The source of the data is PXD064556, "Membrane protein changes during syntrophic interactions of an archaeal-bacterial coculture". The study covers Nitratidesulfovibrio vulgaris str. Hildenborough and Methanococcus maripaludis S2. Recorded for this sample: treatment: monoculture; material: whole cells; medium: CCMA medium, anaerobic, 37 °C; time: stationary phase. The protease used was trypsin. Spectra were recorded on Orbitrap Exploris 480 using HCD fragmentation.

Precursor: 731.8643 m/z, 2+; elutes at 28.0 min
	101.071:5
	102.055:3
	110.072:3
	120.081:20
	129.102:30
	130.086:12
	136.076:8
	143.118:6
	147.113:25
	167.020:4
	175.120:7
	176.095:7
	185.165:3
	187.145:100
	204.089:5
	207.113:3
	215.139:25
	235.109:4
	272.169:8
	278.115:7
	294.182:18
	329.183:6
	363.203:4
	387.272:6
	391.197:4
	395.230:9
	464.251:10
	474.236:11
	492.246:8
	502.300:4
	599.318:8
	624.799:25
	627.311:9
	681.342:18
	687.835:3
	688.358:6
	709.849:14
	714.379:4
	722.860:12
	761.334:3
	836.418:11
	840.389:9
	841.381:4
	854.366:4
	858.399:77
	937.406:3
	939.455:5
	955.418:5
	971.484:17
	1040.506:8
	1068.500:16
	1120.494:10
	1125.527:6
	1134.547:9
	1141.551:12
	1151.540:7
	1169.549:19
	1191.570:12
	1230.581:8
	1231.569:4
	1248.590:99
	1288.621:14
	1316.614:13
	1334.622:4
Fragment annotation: none
Proposed peptide: no confident match